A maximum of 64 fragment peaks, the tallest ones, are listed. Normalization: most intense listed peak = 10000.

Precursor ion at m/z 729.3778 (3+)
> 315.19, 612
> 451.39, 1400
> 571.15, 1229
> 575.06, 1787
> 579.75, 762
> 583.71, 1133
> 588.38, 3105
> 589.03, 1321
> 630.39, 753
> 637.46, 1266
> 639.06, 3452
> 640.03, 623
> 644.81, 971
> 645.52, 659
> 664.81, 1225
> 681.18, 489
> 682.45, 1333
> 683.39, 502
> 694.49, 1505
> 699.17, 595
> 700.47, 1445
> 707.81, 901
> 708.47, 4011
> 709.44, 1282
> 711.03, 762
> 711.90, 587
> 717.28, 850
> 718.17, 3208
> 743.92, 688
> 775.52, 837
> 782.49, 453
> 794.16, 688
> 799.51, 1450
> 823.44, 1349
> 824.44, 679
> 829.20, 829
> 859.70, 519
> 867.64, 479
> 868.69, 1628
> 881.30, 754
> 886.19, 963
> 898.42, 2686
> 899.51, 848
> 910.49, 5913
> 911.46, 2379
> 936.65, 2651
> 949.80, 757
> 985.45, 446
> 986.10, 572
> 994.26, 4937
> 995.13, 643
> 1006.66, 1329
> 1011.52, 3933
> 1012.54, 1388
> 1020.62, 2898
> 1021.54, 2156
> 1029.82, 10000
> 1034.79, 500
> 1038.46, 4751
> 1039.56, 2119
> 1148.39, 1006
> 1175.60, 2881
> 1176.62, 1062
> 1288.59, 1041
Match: KADTNAVVVLHQSDAGEYLR [confident]
PTMs: none
Elemental formula: C94H152N28O32
Monoisotopic mass: 2185.1127 Da
Precursor error: -0.5 ppm
Intensity explained: 78%
Bonds covered: 16 of 19
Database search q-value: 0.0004
Precursor neutral mass: 2185.112 Da
Stretches of unproven order: A6-V7, G16-E17, Y18-L19
Fragment assignments:
- b3, 315.19
- y3, 451.39
- b11++, 575.06
- y10++, 588.38
- y5, 637.46
- b12++, 639.06
- y11++, 644.81
- b13++ or b7-H2O, 682.45
- y12++, 694.49
- b7, 700.47
- y6, 708.47
- y6 isotope, 709.44
- y13++, 743.92
- b15++, 775.52
- b8-NH3, 782.49
- b8, 799.51
- y7, 823.44
- y7 isotope, 824.44
- y15++, 829.20
- b17-H2O++, 859.70
- b17++, 868.69
- y16++, 886.19
- b9, 898.42
- b9 isotope, 899.51
- y8, 910.49
- y8 isotope, 911.46
- y17++, 936.65
- y18++, 994.26
- b19++, 1006.66
- b10, 1011.52
- b10 isotope, 1012.54
- y9-H2O or y19-H2O++, 1020.62
- y19++, 1029.82
- y9, 1038.46
- y9 isotope, 1039.56
- y10, 1175.60
- y10 isotope, 1176.62
- y11, 1288.59

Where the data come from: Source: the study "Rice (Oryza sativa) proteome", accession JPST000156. The sample comes from Oryza sativa. Sample details: material: undifferentiated cultured cells; extract: tryptic digest. The digesting enzyme was trypsin. Instrument for these spectra: LTQ Orbitrap. Fragment m/z values are accurate only to about 0.5.